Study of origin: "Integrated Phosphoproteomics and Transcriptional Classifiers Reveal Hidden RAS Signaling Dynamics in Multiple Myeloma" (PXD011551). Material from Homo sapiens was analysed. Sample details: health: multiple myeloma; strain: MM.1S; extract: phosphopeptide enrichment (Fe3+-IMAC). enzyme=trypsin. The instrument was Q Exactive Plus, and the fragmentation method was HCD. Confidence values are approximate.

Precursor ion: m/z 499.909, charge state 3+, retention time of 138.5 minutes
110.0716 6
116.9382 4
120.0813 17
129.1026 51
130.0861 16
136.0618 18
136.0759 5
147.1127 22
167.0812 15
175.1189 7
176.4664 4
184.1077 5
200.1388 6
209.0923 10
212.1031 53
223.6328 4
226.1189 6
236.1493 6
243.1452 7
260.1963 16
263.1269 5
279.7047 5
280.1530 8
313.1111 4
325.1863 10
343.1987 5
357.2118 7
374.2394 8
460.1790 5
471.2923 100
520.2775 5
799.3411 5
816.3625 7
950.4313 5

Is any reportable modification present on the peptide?
Yep: phosphorylation on S5.

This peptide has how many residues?
13 residues in total.

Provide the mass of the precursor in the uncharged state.
The calculation (m/z − 1.00728) × 3 returns 1496.705 Da.

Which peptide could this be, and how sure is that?
- NKFGS(ph)ADNIPNLK: 99%

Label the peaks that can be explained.
120.08 is imm(F), 129.10 is y1-H2O, 130.09 is y1-NH3, 147.11 is y1, 184.11 is int. PN-CO, 212.10 is int. PN, 226.12 is b2-NH3, 236.15 is y4^2+, 243.15 is b2, 260.20 is y2, 325.19 is int. NIP, 357.21 is y3-NH3, 374.24 is y3, 471.29 is y4, 816.36 is b8-H3PO4

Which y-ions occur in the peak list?
y1, y2, y3 and y4.